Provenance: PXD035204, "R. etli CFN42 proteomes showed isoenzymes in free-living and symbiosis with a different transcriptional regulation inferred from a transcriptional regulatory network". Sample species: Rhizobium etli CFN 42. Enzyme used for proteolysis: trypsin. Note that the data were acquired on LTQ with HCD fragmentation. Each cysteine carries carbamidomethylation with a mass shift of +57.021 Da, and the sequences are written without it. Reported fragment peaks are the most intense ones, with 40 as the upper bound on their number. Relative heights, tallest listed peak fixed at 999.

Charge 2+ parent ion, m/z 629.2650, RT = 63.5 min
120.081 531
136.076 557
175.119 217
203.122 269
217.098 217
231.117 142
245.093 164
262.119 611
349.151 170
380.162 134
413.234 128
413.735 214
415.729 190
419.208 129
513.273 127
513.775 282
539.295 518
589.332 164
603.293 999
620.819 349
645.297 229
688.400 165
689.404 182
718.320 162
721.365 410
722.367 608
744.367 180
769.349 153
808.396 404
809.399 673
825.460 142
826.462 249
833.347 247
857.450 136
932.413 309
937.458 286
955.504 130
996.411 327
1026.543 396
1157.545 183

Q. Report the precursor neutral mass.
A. In daltons, 1256.515, from (m/z − 1.00728) × 2.

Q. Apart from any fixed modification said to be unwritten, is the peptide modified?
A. Yes, modified as follows: oxidation on M9.

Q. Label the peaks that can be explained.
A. F immonium (120.081); Y immonium (136.076); y1 (175.119); b2-NH3 (245.093); b2 (262.119); y3 (419.208); y5-CH4SO (539.295); y5 (603.293); y6 (718.320); y7-CH4SO (769.349); y7 (833.347); y8-CH4SO (932.413); y8 (996.411)

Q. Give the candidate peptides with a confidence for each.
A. FNYDDPSPM[Oxidation]R
Est. probability: 0.99